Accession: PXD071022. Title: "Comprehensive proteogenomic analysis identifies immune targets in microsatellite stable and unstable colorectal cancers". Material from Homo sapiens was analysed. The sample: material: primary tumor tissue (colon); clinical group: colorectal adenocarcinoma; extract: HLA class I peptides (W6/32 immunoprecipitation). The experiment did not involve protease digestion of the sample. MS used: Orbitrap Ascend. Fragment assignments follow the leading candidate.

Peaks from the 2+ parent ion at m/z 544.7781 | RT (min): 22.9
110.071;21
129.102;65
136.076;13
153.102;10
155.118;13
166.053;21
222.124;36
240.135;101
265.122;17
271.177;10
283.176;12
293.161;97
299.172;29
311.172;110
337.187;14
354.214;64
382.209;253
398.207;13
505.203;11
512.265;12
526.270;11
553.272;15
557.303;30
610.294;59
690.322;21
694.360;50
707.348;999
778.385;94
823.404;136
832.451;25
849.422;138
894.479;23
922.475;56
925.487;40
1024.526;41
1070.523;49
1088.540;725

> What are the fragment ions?
136.076 is immonium Y, 222.124 is b2-H2O, 240.135 is b2, 271.177 is KAA internal, 283.176 is a3, 293.161 is b3-H2O, 311.172 is b3, 354.214 is a4, 382.209 is b4, 526.270 is PGSQR internal, 553.272 is y4, 610.294 is y5, 690.322 is y6-NH3, 707.348 is y6, 778.385 is y7, 849.422 is y8

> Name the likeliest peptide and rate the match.
[Gln->pyro-Glu]-QKAAPGSQRY - almost certain, 99%
Likely also present: DRTAIHEVM[Oxidation] (2+), giving 166.053 is y1, 265.122 is y2, 557.303 is b5, 694.360 is b6, 823.404 is b7, 922.475 is b8